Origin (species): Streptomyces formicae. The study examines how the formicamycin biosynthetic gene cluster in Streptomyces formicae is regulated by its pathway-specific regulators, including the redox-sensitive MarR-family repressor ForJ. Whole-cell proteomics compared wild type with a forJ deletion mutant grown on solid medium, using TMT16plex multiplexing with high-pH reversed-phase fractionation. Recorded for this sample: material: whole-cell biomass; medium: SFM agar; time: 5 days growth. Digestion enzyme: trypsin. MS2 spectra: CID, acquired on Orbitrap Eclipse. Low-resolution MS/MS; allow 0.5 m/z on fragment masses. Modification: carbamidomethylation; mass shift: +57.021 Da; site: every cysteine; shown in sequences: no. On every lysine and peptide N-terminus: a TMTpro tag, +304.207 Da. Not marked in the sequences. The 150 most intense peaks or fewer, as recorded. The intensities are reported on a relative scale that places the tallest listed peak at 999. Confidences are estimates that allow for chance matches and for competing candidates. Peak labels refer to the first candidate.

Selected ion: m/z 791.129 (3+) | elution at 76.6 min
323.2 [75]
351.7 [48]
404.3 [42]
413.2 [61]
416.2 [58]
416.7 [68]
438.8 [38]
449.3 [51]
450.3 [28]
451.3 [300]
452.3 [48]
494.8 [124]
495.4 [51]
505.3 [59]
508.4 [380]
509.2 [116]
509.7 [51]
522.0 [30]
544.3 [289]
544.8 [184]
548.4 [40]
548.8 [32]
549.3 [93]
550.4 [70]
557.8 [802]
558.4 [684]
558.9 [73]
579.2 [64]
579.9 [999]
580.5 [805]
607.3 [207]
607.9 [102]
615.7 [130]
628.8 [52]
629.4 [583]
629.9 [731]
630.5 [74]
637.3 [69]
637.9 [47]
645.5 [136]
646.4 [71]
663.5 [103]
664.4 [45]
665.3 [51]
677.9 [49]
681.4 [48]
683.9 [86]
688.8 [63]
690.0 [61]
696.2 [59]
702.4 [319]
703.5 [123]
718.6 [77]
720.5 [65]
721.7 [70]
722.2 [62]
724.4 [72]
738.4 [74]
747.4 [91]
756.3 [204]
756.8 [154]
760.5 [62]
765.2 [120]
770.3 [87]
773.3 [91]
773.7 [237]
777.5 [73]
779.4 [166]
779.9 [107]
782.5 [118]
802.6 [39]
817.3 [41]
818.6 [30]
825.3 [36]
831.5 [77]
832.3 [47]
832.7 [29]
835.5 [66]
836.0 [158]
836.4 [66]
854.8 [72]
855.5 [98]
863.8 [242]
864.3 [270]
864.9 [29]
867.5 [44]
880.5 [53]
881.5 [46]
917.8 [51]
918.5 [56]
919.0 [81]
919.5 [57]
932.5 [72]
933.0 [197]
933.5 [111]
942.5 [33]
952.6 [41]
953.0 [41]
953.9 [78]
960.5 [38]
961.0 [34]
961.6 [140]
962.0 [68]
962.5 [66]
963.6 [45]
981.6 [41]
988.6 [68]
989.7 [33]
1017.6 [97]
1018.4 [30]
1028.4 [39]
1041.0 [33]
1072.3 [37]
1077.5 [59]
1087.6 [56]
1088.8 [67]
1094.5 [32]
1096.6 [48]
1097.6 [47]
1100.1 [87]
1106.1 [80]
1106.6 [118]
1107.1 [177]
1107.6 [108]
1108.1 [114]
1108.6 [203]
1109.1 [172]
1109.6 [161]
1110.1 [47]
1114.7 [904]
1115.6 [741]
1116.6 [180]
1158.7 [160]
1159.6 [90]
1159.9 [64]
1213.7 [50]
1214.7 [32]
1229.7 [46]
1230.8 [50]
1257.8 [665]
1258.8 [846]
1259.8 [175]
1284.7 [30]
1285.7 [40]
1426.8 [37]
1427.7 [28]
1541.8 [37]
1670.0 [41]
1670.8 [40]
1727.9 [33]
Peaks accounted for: {"451.3": "y1", "508.4": "y2", "645.5": "y3", "702.4": "y4", "831.5": "y5", "1017.6": "y6", "1114.7": "y7", "557.8": "y7^2+", "1213.7": "y8", "607.3": "y8^2+", "1284.7": "y9", "548.4": "b2", "663.5": "b3", "988.6": "b6", "494.8": "b6^2+", "1087.6": "b7", "544.3": "b7^2+", "1158.7": "b8", "579.9": "b8^2+", "1257.8": "b9", "629.4": "b9^2+", "1670.0": "b12", "836.0": "b12^2+", "864.3": "b13^2+", "933.0": "b14^2+", "1096.6": "y7-H2O", "683.9": "y10-NH3^2+ or y10-H2O^2+", "452.3": "y1 isotope", "509.2": "y2 isotope", "664.4": "b3 isotope", "703.5": "y4 isotope", "989.7": "b6 isotope", "1018.4": "y6 isotope", "1115.6": "y7 isotope", "1159.6": "b8 isotope", "1214.7": "y8 isotope", "1670.8": "b12 isotope"}
Candidate peptides:
1. RSDIVIVAVPWEGHGK | 99%
Mods: only the fixed ones
Molecular formula: C96[13C]14H177N25[15N]4O28
Matched intensity: 43%
Bond coverage: 12 of 15
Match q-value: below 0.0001
Protein: NADPH-dependent F420 reductase (KY5_2261c, A0A291Q6D1)
Taxon: Streptomyces formicae
Observed mass: 2370.365 Da
Order taken from the database: R1-S2, I4-I6